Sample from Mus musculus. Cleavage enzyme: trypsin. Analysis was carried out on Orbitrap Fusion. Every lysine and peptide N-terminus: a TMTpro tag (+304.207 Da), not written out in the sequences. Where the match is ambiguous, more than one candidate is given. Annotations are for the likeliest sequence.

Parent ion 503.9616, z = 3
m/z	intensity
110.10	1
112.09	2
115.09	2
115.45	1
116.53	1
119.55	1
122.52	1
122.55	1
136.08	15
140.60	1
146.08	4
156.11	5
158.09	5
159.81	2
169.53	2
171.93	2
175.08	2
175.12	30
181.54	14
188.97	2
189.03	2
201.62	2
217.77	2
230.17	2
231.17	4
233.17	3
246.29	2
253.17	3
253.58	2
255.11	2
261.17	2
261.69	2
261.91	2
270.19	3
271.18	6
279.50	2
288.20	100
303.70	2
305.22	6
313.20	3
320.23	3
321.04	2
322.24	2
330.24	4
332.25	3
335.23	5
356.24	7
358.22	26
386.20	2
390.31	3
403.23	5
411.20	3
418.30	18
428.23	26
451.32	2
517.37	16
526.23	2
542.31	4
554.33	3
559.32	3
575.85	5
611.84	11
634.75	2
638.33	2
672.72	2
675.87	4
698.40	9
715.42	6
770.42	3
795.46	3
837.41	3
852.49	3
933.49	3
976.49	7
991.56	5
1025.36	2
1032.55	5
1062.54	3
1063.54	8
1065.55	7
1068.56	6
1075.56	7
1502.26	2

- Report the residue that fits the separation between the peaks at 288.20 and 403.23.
  A residue mass of 115.03, that of aspartate (D), matches the observed gap of 115.03.

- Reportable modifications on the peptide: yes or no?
  Modifications to report: none.

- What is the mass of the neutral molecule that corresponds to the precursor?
  The calculation (m/z − 1.00728) × 3 returns 1508.863 Da.

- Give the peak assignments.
  y1 (175.12) | y2 (288.20) | y3 (403.23) | y6 (715.42) | y6^2 (358.22) | b1 (418.30) | b2 (517.37) | b4 (795.46) | b5 (852.49) | b7^2 (554.33) | b8^2 (611.84) | y1-NH3 (158.09) | y2-H2O (270.19) | y2-NH3 (271.18) | y3-NH3 (386.20) | y4-NH3 (542.31) | y6-NH3 (698.40) | y8-NH3 (976.49) | y9-NH3 (1075.56) | a1 (390.31) | int(GVR) (313.20) | int(DGVR) (428.23) | R-NH3 immonium (112.09) | Y immonium (136.08) | whole tag (305.22)

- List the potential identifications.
  LVYDGVRDIR - very strong, 99%

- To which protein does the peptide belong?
  Catenin alpha-2 (Ctnna2, Q61301), residues 615 to 624.